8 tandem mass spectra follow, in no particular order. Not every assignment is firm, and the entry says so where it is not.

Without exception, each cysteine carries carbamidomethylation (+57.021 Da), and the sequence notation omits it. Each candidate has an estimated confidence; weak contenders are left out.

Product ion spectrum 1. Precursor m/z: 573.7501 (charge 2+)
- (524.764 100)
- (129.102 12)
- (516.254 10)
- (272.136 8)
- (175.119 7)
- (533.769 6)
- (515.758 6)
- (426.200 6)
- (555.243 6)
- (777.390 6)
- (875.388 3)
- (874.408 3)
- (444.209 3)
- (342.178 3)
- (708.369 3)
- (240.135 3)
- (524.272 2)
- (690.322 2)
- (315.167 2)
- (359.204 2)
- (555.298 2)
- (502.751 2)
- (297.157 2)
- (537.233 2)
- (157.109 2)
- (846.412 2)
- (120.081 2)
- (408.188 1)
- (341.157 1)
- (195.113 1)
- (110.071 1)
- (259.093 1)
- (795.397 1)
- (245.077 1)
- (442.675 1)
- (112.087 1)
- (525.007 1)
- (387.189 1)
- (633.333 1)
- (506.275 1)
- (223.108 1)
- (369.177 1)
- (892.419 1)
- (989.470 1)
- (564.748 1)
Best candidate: no reliable match

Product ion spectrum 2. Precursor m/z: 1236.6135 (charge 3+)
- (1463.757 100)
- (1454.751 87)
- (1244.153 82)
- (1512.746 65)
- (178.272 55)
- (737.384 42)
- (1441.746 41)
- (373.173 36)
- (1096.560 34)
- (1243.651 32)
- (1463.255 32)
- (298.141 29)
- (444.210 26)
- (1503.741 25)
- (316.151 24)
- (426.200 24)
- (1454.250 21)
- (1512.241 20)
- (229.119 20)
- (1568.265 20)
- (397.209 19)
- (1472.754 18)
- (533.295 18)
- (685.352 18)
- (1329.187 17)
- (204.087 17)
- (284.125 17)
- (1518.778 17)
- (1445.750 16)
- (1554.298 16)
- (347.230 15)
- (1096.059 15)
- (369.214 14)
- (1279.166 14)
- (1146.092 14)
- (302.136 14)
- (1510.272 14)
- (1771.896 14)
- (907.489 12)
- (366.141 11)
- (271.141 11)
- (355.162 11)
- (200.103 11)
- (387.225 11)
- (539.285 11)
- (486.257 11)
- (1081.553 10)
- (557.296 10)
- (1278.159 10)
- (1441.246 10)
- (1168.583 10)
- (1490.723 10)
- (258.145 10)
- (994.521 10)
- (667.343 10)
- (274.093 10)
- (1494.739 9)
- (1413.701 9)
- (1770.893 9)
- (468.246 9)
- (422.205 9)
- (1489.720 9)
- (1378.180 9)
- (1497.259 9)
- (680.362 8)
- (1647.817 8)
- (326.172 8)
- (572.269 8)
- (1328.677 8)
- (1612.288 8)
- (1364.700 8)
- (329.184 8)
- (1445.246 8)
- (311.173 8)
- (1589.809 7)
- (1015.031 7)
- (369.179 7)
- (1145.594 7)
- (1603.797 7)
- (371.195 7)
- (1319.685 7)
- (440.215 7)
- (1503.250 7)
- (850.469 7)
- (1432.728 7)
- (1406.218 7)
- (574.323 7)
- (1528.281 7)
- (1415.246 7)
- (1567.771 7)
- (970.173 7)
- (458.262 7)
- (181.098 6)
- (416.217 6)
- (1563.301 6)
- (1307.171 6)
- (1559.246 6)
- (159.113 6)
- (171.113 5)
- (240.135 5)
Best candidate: IDSVAAQPTATS(ph)PVVYTRPAISSFSSSGIGFGESLK (very likely)
Explained intensity: 59%
Identified fragments:
* 347.230 = y3
* 533.295 = y5
* 680.362 = y6
* 737.384 = y7
* 850.469 = y8
* 907.489 = y9
* 994.521 = y10
* 1081.553 = y11
* 1168.583 = y12
* 1489.720 = y15
* 1770.893 = y18
* 1096.059 = y21^2
* 1145.594 = y22^2
* 1243.651 = y24^2
* 1512.241 = y29^2
* 229.119 = b2
* 316.151 = b3
* 486.257 = b5
* 557.296 = b6
* 685.352 = b7
* 458.262 = y4-H2O
* 258.145 = y5-H2O^2
* 1278.159 = y25-H3PO4^2
* 1328.677 = y26-H3PO4^2
* 1463.255 = y29-H3PO4^2
* 1503.250 = y29-H2O^2
* 1503.741 = y29-NH3^2
* 298.141 = b3-H2O
* 397.209 = b4-H2O
* 468.246 = b5-H2O
* 539.285 = b6-H2O
* 667.343 = b7-H2O
* 171.113 = internal-VA
* 200.103 = internal-AQ
* 271.141 = internal-AAQ
* 284.125 = internal-DSV-H2O
* 302.136 = internal-DSV
* 329.184 = internal-SVAA
* 369.214 = internal-PAIS
* 371.195 = internal-PTAT
* 373.173 = internal-DSVA
* 1096.560 = y21^2 M+1
* 1146.092 = y22^2 M+1
* 1244.153 = y24^2 M+1
* 1329.187 = y26-H3PO4^2 M+1
* 1463.757 = y29-H3PO4^2 M+1
* 1490.723 = y15 M+1
* 1512.746 = y29^2 M+1
* 1771.896 = y18 M+1

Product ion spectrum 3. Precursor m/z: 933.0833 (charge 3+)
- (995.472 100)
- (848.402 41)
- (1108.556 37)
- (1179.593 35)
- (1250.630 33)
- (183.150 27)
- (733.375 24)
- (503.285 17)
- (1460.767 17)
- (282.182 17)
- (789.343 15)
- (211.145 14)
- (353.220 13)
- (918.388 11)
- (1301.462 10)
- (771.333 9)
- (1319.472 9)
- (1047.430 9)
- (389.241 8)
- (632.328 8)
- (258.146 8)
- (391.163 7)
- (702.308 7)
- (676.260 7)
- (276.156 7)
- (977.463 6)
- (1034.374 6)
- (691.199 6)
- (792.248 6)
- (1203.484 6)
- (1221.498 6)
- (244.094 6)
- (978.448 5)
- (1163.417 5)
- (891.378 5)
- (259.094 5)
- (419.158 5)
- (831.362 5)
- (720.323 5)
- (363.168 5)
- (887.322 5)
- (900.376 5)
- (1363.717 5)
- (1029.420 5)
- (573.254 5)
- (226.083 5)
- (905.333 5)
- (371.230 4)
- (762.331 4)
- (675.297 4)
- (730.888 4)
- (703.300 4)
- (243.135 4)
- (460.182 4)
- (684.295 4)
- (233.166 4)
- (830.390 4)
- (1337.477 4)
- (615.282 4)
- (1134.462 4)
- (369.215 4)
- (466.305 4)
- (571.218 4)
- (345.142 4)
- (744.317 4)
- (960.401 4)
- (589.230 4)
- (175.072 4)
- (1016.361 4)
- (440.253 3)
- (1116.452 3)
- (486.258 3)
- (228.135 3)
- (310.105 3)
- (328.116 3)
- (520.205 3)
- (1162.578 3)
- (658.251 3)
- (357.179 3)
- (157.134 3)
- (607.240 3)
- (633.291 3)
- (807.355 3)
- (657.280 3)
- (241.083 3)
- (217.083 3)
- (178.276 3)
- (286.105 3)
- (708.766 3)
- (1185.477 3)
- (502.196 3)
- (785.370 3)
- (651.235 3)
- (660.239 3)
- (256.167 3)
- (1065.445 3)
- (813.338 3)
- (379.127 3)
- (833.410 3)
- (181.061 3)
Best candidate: SSS(ph)FSDTLEESSPIAAIFDTENLEK (toss-up); SSSFS(ph)DTLEESSPIAAIFDTENLEK (long shot); SS(ph)SFSDTLEESSPIAAIFDTENLEK (long shot)
Positional isomers that this scan does not fully resolve.
Identified fragments for the leading candidate:
* 276.156 = y2
* 389.241 = y3
* 503.285 = y4
* 632.328 = y5
* 733.375 = y6
* 848.402 = y7
* 995.472 = y8
* 1108.556 = y9
* 1179.593 = y10
* 1250.630 = y11
* 1363.717 = y12
* 1460.767 = y13
* 730.888 = y13^2
* 175.072 = b2
* 691.199 = b6
* 792.248 = b7
* 905.333 = b8
* 1034.374 = b9
* 1163.417 = b10
* 1337.477 = b12
* 258.146 = y2-H2O
* 371.230 = y3-H2O
* 486.258 = y4-NH3
* 830.390 = y7-H2O
* 977.463 = y8-H2O
* 978.448 = y8-NH3
* 244.094 = b3-H3PO4
* 391.163 = b4-H3PO4
* 807.355 = b8-H3PO4
* 887.322 = b8-H2O
* 1016.361 = b9-H2O
* 1065.445 = b10-H3PO4
* 1319.472 = b12-H2O
* 183.150 = internal-PI-CO
* 211.145 = internal-PI
* 217.083 = internal-DT
* 228.135 = internal-NL
* 241.083 = internal-EE-H2O
* 243.135 = internal-LE
* 256.167 = internal-IAA
* 259.094 = internal-EE
* 282.182 = internal-PIA
* 345.142 = internal-TEN
* 353.220 = internal-PIAA
* 357.179 = internal-ENL
* 369.215 = internal-SPIA
* 466.305 = internal-PIAAI

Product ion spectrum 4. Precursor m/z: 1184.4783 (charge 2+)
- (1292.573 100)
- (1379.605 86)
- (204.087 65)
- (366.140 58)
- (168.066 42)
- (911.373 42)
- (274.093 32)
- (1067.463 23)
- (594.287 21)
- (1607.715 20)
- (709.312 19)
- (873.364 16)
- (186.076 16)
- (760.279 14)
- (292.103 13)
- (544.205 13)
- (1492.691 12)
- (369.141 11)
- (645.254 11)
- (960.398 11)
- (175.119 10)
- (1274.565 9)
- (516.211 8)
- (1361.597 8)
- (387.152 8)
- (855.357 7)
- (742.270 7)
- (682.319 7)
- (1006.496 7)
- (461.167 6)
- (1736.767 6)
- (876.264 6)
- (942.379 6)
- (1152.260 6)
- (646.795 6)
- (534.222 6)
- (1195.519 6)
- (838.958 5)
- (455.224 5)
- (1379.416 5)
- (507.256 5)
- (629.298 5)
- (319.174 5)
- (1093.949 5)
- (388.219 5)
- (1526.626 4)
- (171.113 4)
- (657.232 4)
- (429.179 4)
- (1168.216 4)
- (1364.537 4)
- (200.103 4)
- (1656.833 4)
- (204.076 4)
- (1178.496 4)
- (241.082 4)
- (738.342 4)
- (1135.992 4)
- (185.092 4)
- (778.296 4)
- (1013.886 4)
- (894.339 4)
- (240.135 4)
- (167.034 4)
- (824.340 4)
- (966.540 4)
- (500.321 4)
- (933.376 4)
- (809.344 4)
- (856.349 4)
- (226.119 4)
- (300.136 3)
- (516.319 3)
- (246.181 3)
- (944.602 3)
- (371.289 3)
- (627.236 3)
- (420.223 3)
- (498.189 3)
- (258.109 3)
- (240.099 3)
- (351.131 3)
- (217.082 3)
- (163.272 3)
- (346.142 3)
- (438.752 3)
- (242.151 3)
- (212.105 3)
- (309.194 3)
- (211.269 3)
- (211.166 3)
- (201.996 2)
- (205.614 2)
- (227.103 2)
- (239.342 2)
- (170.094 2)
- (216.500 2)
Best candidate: DTTS(ph)FEDISPQGVSDDSSTGSR (toss-up); DTT(ph)SFEDISPQGVSDDSSTGSR (toss-up)
Positional isomers that this scan does not fully resolve.
Identified fragments for the leading candidate:
* 175.119 = y1
* 319.174 = y3
* 420.223 = y4
* 507.256 = y5
* 594.287 = y6
* 709.312 = y7
* 824.340 = y8
* 911.373 = y9
* 1067.463 = y11
* 1195.519 = y12
* 1292.573 = y13
* 646.795 = y13^2
* 1379.605 = y14
* 1492.691 = y15
* 1607.715 = y16
* 1736.767 = y17
* 217.082 = b2
* 876.264 = b7
* 894.339 = y9-NH3
* 1178.496 = y12-NH3
* 1274.565 = y13-H2O
* 1361.597 = y14-H2O
* 738.342 = y15-NH3^2
* 387.152 = b4-H3PO4
* 778.296 = b7-H3PO4
* 185.092 = internal-SP
* 226.119 = internal-PQ

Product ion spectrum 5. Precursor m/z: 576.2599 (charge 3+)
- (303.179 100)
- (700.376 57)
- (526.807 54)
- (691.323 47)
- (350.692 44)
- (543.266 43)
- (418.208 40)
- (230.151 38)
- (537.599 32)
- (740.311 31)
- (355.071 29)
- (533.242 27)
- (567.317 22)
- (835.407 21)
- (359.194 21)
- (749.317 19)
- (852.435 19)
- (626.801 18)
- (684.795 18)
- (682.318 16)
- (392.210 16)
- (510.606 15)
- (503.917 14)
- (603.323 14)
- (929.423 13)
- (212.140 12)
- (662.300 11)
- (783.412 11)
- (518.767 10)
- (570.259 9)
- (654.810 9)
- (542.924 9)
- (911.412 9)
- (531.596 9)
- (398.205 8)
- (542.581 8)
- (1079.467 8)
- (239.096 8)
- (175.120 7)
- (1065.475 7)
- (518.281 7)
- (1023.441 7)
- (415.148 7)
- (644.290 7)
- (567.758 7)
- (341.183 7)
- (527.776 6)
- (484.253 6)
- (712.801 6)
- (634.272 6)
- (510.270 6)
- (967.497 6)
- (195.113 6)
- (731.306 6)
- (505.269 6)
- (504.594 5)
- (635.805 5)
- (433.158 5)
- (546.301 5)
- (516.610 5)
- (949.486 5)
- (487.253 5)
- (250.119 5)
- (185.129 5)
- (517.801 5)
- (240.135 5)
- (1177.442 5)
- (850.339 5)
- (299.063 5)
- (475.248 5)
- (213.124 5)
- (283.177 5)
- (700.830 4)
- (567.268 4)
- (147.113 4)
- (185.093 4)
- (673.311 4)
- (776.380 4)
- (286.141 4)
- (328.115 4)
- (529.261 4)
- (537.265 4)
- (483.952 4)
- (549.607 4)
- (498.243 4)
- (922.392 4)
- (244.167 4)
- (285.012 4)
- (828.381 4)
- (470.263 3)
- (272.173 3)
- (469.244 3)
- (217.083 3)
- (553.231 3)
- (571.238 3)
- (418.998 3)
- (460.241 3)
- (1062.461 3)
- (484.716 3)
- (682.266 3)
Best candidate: TKETDSPST(ph)PGKDQR (near certain)
Explained intensity: 51%
Identified fragments:
* 175.120 = y1
* 303.179 = y2
* 418.208 = y3
* 546.301 = y4
* 603.323 = y5
* 700.376 = y6
* 350.692 = y6^2
* 484.716 = y8^2
* 1065.475 = y9
* 533.242 = y9^2
* 634.272 = y11^2
* 684.795 = y12^2
* 749.317 = y13^2
* 542.581 = y14^3
* 230.151 = b2
* 359.194 = b3
* 460.241 = b4
* 662.300 = b6
* 712.801 = b13^2
* 783.412 = y7-H3PO4
* 392.210 = y7-H3PO4^2
* 967.497 = y9-H3PO4
* 484.253 = y9-H3PO4^2
* 567.758 = y10-H2O^2
* 635.805 = y12-H3PO4^2
* 740.311 = y13-H2O^2
* 212.140 = b2-H2O
* 213.124 = b2-NH3
* 341.183 = b3-H2O
* 644.290 = b6-H2O
* 828.381 = b8-H2O
* 929.423 = b9-H3PO4
* 570.259 = prec-H2O^3
* 185.093 = internal-SP
* 217.083 = internal-TD
* 283.177 = internal-PGK
* 398.205 = internal-PGKD
* 433.158 = internal-ETDS
* 542.924 = y14^3 M+1

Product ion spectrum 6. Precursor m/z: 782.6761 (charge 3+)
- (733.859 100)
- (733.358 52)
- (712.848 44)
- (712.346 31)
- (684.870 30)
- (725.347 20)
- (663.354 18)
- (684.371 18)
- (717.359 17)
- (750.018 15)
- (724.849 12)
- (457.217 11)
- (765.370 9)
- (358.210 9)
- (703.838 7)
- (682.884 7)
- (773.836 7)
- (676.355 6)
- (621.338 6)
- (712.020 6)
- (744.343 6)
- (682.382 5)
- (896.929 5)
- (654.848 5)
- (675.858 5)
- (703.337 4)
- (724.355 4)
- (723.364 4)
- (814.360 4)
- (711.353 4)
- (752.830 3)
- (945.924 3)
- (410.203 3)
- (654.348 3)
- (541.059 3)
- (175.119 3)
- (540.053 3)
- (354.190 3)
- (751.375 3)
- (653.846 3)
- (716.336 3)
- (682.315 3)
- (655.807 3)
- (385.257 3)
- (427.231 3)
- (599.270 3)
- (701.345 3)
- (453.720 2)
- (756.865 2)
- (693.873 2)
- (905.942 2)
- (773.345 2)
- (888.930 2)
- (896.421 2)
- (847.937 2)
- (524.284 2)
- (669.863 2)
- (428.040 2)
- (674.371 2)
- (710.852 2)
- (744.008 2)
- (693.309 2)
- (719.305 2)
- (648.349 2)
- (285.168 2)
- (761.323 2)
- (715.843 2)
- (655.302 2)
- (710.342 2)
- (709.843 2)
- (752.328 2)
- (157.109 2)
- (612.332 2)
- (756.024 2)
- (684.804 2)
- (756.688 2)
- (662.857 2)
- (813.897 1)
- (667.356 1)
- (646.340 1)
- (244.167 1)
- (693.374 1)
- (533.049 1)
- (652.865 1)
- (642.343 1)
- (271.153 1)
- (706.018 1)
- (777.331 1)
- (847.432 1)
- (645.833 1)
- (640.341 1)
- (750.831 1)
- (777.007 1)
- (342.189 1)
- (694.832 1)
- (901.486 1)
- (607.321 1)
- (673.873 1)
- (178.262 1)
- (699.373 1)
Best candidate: NRADHRSS(ph)PNVANQPPS(ph)PGGK (likely); NRADHRS(ph)SPNVANQPPS(ph)PGGK (long shot)
Positional isomers that this scan does not fully resolve.
Identified fragments for the leading candidate:
* 358.210 = y4
* 271.153 = b2
* 342.189 = b3
* 457.217 = b4
* 693.309 = b12^2
* 814.360 = b14^2
* 427.231 = y5-H3PO4
* 524.284 = y6-H3PO4
* 621.338 = y7-H3PO4
* 896.421 = y17-H3PO4^2
* 733.358 = b6-NH3
* 410.203 = b7-H2O^2
* 453.720 = b8-H3PO4^2
* 701.345 = b13-H3PO4^2
* 765.370 = b14-H3PO4^2
* 813.897 = b15-H3PO4^2
* 945.924 = b17-H3PO4^2
* 750.018 = prec-H3PO4^3
* 777.007 = prec-NH3^3
* 777.331 = prec-NH3^3 M+1

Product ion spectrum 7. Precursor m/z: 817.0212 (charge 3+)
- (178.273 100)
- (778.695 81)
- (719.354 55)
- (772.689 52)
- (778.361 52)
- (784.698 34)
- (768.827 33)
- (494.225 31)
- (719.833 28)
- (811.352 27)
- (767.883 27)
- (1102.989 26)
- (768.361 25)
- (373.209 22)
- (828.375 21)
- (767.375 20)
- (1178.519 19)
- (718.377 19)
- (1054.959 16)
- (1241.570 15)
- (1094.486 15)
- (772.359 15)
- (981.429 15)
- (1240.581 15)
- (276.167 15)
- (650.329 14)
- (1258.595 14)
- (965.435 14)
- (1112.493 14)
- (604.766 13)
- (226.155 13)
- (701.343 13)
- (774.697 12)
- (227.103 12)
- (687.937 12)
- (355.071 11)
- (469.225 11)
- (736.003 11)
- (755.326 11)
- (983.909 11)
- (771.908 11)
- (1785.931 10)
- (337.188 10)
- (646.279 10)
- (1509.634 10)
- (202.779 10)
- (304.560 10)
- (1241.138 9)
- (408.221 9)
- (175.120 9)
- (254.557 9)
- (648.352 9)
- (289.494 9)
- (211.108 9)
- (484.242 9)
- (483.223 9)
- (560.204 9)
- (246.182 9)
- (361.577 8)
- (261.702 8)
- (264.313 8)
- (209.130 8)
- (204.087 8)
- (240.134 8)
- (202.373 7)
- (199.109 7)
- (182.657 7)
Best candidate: not identified

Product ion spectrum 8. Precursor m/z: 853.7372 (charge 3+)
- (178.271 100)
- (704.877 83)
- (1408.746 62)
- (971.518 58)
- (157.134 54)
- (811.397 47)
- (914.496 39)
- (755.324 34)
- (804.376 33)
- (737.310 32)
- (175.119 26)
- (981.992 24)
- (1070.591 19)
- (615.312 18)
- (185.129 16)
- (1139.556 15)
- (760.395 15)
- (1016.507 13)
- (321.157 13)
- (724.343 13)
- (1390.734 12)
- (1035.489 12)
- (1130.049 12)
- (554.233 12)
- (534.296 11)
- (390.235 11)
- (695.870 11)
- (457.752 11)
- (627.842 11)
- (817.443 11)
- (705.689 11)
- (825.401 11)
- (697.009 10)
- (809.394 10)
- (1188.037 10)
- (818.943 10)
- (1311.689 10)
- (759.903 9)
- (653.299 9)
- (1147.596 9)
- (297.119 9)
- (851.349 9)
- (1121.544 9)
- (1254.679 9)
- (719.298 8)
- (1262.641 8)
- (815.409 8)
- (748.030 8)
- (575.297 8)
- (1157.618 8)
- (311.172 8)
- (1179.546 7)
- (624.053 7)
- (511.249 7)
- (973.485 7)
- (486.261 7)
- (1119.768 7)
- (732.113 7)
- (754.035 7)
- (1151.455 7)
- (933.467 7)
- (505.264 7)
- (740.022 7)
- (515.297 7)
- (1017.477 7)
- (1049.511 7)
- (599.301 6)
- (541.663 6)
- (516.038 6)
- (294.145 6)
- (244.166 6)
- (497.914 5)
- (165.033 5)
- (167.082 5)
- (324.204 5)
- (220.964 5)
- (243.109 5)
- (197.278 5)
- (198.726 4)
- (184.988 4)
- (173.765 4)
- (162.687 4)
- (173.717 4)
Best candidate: ALSGTS(ph)PDDVQPGPSVGPPSKDKDK (very likely)
Explained intensity: 45%
Identified fragments:
* 390.235 = y3
* 505.264 = y4
* 817.443 = y7
* 914.496 = y8
* 457.752 = y8^2
* 971.518 = y9
* 486.261 = y9^2
* 1070.591 = y10
* 1157.618 = y11
* 1254.679 = y12
* 627.842 = y12^2
* 1311.689 = y13
* 1408.746 = y14
* 704.877 = y14^2
* 933.467 = y18^2
* 981.992 = y19^2
* 1188.037 = y23^2
* 185.129 = b2
* 1151.455 = b11
* 1390.734 = y14-H2O
* 695.870 = y14-H2O^2
* 759.903 = y15-H2O^2
* 760.395 = y15-NH3^2
* 973.485 = y19-NH3^2
* 1016.507 = y20-H3PO4^2
* 311.172 = b4-H2O
* 157.134 = a2
* 244.166 = a3

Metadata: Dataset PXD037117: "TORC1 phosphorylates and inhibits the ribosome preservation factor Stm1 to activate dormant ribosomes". Organisms in this study: Saccharomyces cerevisiae and Homo sapiens. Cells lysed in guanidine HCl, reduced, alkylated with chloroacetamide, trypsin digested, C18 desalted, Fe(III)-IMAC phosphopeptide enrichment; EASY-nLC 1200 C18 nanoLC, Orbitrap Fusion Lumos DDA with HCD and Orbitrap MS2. Acquisition was done on Orbitrap Fusion Lumos.